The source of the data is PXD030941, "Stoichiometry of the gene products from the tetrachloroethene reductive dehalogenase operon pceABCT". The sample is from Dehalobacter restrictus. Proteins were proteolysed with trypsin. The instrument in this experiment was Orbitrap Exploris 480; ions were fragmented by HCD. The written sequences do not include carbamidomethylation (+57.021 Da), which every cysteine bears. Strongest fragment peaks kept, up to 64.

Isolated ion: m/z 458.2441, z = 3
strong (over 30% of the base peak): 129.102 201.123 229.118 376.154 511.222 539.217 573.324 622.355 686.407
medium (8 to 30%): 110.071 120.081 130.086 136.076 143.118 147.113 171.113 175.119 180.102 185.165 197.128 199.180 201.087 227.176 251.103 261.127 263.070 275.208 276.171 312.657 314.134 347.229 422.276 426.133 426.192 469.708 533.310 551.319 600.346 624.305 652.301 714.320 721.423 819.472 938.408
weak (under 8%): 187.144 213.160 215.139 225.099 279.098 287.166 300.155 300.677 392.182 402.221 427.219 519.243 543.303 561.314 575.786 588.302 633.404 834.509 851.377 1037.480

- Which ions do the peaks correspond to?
  147.113	y1 +K
275.208	y2 +K
422.276	y3 +F
551.319	y4 +E
622.355	y5 +A
721.423	y6 +V
834.509	y7 +I
261.127	b2 +LM[Oxidation]
376.154	b3 +D
539.217	b4 +Y
652.301	b5 +I
129.102	y1-H2O
130.086	y1-NH3
533.310	y4-H2O
197.128	b2-CH4SO
588.302	b5-CH4SO
511.222	a4
624.305	a5
300.155	VAE internal
392.182	DYI internal
426.133	M[Oxidation]DY internal
120.081	imm(F)
136.076	imm(Y)

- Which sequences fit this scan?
    LM[Oxidation]DYIVAEFKK | 0.99

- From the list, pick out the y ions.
  y1, y2, y3, y4, y5, y6 and y7.